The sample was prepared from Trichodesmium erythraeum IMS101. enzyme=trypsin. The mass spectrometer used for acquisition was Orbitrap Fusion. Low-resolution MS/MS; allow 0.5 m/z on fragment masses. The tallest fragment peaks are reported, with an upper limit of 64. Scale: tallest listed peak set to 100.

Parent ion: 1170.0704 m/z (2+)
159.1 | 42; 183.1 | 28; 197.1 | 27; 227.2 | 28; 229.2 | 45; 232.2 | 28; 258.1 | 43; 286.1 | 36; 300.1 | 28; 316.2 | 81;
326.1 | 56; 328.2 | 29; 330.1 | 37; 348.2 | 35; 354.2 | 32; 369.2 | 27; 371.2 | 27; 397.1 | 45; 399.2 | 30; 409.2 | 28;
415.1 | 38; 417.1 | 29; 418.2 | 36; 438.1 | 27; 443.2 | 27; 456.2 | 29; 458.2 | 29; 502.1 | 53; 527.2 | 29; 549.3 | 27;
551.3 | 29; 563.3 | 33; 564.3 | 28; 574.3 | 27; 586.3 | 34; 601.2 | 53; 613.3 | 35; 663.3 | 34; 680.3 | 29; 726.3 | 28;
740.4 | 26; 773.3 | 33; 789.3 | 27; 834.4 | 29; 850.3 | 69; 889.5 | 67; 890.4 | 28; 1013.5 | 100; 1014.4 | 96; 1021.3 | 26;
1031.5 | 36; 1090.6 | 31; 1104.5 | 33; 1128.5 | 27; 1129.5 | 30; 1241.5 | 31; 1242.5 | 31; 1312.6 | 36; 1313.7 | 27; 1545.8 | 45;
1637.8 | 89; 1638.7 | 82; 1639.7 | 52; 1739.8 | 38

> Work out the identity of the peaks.
850.3 is y7, 1013.5 is y8, 1128.5 is y9, 1241.5 is y10, 1312.6 is y11, 1637.8 is y14, 316.2 is b2, 502.1 is b3, 601.2 is b4, 1313.7 is y11 iso1, 1638.7 is y14 iso1

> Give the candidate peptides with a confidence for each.
  WEWVTPEVALDYPLNSYTR (confidence 99%)

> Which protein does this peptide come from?
NUDIX hydrolase (Tery_1319, Q116D2), residues 113 to 131.

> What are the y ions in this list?
y7, y8, y9, y10, y11 and y14.